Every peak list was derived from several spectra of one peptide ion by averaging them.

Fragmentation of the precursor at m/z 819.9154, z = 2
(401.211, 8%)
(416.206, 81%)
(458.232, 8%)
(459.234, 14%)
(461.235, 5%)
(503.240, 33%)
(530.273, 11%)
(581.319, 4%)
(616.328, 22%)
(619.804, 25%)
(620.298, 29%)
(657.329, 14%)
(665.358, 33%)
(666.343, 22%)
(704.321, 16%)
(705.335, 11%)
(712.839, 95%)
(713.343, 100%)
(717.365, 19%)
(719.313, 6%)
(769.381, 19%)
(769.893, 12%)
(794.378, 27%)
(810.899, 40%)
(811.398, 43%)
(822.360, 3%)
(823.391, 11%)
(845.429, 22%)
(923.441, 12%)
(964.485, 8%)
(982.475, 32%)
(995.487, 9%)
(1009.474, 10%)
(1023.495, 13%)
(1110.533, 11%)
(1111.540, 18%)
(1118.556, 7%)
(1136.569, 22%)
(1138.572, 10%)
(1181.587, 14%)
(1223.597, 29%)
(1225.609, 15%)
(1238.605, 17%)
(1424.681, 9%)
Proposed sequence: TLWGAQHQTLSPDGK [almost certain]
Formula: C72H111N21O23
Explained intensity: 81%
Peaks accounted for:
401.211: b3
416.206: y4
458.232: b4
503.240: y5
616.328: y6
619.804: y12^2
620.298: y12^2 13C
657.329: b6
704.321: y13-NH3^2
712.839: y13^2
713.343: y13^2 13C
717.365: y7
769.381: y14^2
769.893: y14^2 13C
794.378: b7
810.899: precursor-H2O^2
811.398: precursor-NH3^2
845.429: y8
964.485: y9-H2O
982.475: y9
995.487: a9
1023.495: b9
1110.533: y10
1118.556: b10-H2O
1136.569: b10
1181.587: y11
1223.597: b11
1238.605: y12
1424.681: y13

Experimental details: The origin of the sample is Zea mays. Ion dissociation was performed by CID.